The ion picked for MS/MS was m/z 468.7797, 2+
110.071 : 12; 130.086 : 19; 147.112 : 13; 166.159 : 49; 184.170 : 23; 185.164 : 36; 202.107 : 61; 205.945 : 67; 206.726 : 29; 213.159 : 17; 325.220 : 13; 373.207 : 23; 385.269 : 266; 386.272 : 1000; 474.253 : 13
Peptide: IVIHTPEK (90%)
Molecular formula: C43H73N11O12; Theoretical neutral mass: 935.5440 Da; Precursor error: +0.9 ppm; Matched intensity: 8%; Bond coverage: 4 of 7; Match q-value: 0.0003; Species: Pyrococcus furiosus; Observed mass: 935.545 Da; Order taken from the database: I1-V2, I3-H4, P6-E7
Labelled peaks:
110.071 : 12 "H immonium"; 130.086 : 19 "y1-NH3"; 147.112 : 13 "y1"; 166.159 : 49 "unknown"; 184.170 : 23 "unknown"; 185.164 : 36 "a2"; 202.107 : 61 "unknown"; 205.945 : 67 "unknown"; 206.726 : 29 "unknown"; 213.159 : 17 "b2"; 325.220 : 13 "unknown"; 373.207 : 23 "y3"; 385.269 : 266 "unknown"; 386.272 : 1000 "unknown"; 474.253 : 13 "y4"

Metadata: The sample under study is from Pyrococcus furiosus. The sample: material: His-tag affinity eluate from cell lysate; genotype: His-tagged rpoD (RNA polymerase subunit D); treatment: pulldown bait: His-tagged RNA polymerase; time: 12 hours growth; medium: half-strength SME with yeast extract, peptone, pyruvate; setting: 95 °C, anaerobic. The protease used was trypsin. Acquisition was done on Q Exactive HF.